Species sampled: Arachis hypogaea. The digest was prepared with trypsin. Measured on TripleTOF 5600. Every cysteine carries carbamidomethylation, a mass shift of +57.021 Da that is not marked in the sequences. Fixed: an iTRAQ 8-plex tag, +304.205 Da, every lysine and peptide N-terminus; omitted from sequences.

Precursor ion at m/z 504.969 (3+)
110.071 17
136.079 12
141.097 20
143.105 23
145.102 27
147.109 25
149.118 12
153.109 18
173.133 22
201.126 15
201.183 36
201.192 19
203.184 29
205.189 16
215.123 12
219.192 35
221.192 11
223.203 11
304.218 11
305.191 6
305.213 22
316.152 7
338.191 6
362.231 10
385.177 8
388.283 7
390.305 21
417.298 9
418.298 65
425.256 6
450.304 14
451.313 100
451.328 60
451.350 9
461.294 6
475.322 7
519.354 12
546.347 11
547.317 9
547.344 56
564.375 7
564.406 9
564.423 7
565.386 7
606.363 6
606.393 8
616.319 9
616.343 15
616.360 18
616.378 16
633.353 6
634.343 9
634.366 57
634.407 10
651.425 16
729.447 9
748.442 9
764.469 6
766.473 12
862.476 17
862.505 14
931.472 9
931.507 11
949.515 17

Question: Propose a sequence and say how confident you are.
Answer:
- IESIDSLK, 0.99

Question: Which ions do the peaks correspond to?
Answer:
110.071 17 none
136.079 12 none
141.097 20 none
143.105 23 none
145.102 27 none
147.109 25 none
149.118 12 none
153.109 18 none
173.133 22 none
201.126 15 internal SI
201.183 36 none
201.192 19 none
203.184 29 none
205.189 16 none
215.123 12 none
219.192 35 none
221.192 11 none
223.203 11 none
304.218 11 none
305.191 6 none
305.213 22 cleaved tag
316.152 7 internal SID
338.191 6 none
362.231 10 none
385.177 8 none
388.283 7 none
390.305 21 a1
417.298 9 none
418.298 65 b1
425.256 6 none
450.304 14 none
451.313 100 y1
451.328 60 none
451.350 9 none
461.294 6 none
475.322 7 none
519.354 12 a2
546.347 11 none
547.317 9 none
547.344 56 b2
564.375 7 none
564.406 9 y2
564.423 7 none
565.386 7 none
606.363 6 a3
606.393 8 none
616.319 9 none
616.343 15 none
616.360 18 b3-H2O
616.378 16 none
633.353 6 none
634.343 9 none
634.366 57 b3
634.407 10 y3-NH3
651.425 16 y3
729.447 9 b4-H2O
748.442 9 y4-H2O
764.469 6 none
766.473 12 y4
862.476 17 b5
862.505 14 y5-NH3
931.472 9 none
931.507 11 b6-H2O
949.515 17 b6

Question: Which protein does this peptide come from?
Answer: Pyruvate kinase (Ahy_A02g005459, A0A445E6P7), residues 315 to 322.